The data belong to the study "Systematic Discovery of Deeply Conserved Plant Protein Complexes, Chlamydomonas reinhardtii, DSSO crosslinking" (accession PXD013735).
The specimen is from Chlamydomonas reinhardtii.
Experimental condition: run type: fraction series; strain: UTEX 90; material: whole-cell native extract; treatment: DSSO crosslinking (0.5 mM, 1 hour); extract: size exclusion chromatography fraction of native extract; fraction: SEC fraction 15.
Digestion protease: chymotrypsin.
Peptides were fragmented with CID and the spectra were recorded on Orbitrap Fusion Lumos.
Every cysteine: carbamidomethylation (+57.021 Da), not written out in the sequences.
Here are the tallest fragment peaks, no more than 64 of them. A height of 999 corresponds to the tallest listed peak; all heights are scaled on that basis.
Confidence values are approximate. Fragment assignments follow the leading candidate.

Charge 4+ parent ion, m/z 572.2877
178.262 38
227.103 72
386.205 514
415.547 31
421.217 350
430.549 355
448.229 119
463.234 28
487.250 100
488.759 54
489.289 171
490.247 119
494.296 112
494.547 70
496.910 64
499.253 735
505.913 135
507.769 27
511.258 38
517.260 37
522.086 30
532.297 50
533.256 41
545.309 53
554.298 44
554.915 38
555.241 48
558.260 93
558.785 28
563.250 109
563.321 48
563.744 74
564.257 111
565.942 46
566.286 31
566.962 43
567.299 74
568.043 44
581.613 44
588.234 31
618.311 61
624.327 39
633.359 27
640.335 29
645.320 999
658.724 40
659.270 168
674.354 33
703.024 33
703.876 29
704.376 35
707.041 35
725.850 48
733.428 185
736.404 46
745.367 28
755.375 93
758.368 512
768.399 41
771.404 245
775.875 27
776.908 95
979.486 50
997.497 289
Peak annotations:
y4+ 545.309
y5+ +E 674.354
y6+ +P 771.404
y6++ 386.205
y8+ +PE 997.497
y8++ 499.253
b13++ 645.320
b13+++ 430.549
b15++ +PE 758.368
b15+++ 505.913
y8-H2O+ 979.486
y8-H2O++ 490.247
internal PE 227.103
internal PEPEL 566.286
ID: DGIAKACAKAM[+15.9949]GVPEPELIHY
Est. probability: 60%
Measured neutral mass: 2285.122 Da